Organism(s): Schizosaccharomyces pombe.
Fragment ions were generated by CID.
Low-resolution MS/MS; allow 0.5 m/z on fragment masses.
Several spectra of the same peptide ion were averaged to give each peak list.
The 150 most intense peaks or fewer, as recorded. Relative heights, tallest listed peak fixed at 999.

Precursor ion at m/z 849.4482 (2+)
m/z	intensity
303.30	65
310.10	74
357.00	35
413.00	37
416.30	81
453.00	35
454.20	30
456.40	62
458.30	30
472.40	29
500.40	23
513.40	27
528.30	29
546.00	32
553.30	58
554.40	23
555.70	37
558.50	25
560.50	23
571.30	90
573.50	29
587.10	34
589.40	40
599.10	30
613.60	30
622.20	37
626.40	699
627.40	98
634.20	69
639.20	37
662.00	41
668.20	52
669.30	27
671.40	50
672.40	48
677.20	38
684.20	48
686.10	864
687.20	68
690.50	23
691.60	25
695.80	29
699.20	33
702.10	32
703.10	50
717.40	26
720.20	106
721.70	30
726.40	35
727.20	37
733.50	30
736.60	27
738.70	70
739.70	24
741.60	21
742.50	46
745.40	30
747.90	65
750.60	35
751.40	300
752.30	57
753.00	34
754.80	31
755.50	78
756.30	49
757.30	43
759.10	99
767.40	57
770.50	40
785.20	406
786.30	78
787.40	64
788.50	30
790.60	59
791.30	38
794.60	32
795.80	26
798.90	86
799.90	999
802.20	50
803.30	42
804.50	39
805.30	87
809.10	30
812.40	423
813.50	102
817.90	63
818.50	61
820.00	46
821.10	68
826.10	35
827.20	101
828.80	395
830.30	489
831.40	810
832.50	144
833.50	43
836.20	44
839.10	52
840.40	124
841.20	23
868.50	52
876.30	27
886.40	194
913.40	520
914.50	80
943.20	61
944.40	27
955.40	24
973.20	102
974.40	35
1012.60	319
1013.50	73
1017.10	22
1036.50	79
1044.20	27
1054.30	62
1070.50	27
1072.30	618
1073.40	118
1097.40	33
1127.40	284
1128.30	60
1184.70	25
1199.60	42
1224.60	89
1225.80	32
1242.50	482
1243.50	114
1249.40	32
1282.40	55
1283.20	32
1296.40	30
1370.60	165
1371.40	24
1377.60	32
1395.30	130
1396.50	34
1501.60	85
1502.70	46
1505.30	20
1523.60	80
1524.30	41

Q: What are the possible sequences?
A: {"VPMKDDVTGEPLIQR": 0.99}

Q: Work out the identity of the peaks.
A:
- y14++, 799.90
- b6, 686.10
- y5, 626.40
- b10, 1072.30
- y8, 913.40
- y11, 1242.50
- y7, 812.40
- b7, 785.20
- y9, 1012.60
- y13++, 751.40
- y10, 1127.40
- b8, 886.40
- y12, 1370.60
- prec-H2O++, 840.40
- b10 isotope, 1073.40
- y11 isotope, 1243.50
- y7 isotope, 813.50
- y5 isotope, 627.40
- b5, 571.30
- y11-H2O, 1224.60
- y13, 1501.60
- y3, 416.30
- b14, 1523.60
- y8 isotope, 914.50
- b7 isotope, 786.30
- b3-H2O, 310.10
- y9 isotope, 1013.50
- b6 isotope, 687.20
- b10-H2O, 1054.30
- b9, 943.20
- y10 isotope, 1128.30
- b12, 1282.40
- b6-H2O, 668.20
- y13 isotope, 1502.70
- b13-H2O, 1377.60
- y12 isotope, 1371.40

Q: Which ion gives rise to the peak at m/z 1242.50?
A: m/z 1242.50 is assigned as y11, that is, the last 11 residues (DDVTGEPLIQR), charge 1+.